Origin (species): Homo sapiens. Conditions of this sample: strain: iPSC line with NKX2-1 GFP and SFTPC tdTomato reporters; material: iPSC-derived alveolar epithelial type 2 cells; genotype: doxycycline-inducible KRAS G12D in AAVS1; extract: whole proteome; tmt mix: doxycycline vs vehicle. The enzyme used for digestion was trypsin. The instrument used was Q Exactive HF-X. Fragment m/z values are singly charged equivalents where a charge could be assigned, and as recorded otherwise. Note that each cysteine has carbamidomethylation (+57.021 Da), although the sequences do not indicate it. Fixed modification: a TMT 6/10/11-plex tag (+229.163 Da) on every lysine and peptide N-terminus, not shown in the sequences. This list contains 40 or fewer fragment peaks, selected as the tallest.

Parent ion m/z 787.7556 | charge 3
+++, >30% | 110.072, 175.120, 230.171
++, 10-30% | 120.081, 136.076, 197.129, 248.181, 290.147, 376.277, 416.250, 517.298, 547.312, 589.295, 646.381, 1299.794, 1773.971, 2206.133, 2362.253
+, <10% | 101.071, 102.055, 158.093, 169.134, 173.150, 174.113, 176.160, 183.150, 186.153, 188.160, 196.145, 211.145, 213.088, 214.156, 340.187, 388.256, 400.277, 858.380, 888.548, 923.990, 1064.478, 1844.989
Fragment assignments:
| m/z | ion |
|---|---|
| 175.12 | y1 +R |
| 290.15 | y2 +D |
| 589.30 | y5 +AVE |
| 416.25 | b1 +W |
| 517.30 | b2 +T |
| 158.09 | y1-NH3 |
| 388.26 | a1 |
| 102.06 | imm E |
| 230.17 | tag ion |
Rank 1: WTPVIKDVMEDAVEDR
Confidence: probable, 90%
Modifications: only the fixed ones; Molecular formula: C99[13C]8H171N23[15N]2O32S; Precursor mass error: -0.1 ppm; Matched intensity: 41%; Bonds covered: 5 of 15; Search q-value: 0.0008; Protein's organism: Homo sapiens; Order not shown by the fragments: P3-D11, A12-E14